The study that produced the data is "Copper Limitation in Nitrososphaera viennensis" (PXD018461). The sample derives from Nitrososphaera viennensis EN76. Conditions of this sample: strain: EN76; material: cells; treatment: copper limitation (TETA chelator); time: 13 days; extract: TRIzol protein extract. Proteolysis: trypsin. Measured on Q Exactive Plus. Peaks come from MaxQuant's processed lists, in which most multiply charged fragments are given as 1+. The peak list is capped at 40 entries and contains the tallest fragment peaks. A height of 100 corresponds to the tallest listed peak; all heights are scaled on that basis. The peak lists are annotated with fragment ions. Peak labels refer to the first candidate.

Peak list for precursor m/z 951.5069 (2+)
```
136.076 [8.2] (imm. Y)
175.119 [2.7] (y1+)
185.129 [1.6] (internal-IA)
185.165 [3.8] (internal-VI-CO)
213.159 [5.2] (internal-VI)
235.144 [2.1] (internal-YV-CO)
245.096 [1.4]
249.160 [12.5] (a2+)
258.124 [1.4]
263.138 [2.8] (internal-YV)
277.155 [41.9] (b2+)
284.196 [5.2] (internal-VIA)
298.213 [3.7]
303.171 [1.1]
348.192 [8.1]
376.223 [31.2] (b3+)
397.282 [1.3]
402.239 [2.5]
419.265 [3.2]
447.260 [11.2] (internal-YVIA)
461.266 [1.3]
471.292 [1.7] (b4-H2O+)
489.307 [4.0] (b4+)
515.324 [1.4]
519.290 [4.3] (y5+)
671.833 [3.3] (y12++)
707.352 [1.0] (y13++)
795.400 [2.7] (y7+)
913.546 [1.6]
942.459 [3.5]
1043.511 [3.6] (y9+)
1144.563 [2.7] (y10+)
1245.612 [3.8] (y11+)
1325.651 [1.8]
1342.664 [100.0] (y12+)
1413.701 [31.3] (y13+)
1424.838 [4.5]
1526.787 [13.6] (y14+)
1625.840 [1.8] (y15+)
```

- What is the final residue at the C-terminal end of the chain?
  It is arginine (R).

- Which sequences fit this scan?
  LYVIAPTTTFFEGSSIR (99%)

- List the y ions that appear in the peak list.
  y1, y5, y7, y9, y10, y11, y12, y13, y14 and y15.

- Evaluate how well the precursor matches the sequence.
  The calculated m/z comes out at 951.5040, for an error of +3.0 ppm.